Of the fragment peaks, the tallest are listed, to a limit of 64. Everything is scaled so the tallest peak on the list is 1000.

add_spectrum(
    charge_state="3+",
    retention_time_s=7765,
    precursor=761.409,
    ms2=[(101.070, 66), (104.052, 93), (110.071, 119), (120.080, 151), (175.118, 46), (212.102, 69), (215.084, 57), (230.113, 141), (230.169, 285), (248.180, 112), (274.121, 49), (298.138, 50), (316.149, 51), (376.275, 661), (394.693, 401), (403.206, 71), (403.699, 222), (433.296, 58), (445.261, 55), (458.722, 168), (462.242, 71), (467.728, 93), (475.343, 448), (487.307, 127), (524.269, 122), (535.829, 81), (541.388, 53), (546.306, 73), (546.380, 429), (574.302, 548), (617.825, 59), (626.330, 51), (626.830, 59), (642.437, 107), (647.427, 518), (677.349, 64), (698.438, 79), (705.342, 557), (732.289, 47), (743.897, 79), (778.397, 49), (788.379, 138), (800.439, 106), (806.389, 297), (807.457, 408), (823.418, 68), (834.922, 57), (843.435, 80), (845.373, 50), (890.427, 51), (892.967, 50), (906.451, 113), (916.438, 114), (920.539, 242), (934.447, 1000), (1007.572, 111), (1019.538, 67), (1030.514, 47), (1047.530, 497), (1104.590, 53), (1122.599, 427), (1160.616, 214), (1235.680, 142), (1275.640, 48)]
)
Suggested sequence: (+229.16)-GTGEMTQLLN(+0.98)SLC(+57.02)TAVK(+229.16), secure
Modifications: a TMT 6/10/11-plex tag on the N-terminus, deamidation on N10, carbamidomethylation on C13 and a TMT 6/10/11-plex tag on K17
Calculated mass: 2281.2064 Da
Cleavages seen: 14 of 16
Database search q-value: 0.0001
From protein: Fructose-1,6-bisphosphatase 1 (FBP1, A0ABI7WF20)
Residues: 27-43
Organism: Felis catus
Ion assignments:
101.070  immonium Q
104.052  immonium M
212.102  TQ-18 internal
230.113  TQ internal
230.169  tag ion
274.121  LC(+57.02) internal
298.138  LN(+0.98)S-18 internal
316.149  LN(+0.98)S internal
376.275  y1
445.261  b3
475.343  y2
546.306  a4
546.380  y3
574.302  b4
647.427  y4
677.349  a5
705.342  b5
778.397  a6
788.379  b6-18
806.389  b6
807.457  y5
906.451  a7
916.438  b7-18
920.539  y6
934.447  b7
1007.572  y7
1019.538  a8
1030.514  b8-17
1047.530  b8
1104.590  y8-18
1122.599  y8
1160.616  b9
1235.680  y9
1275.640  b10

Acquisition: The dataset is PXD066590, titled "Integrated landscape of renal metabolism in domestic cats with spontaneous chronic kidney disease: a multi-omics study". Organism(s): Felis catus. Recorded for this sample: material: kidney cortex. Peptides were generated by digestion with trypsin. Acquisition was done on Orbitrap Fusion Lumos.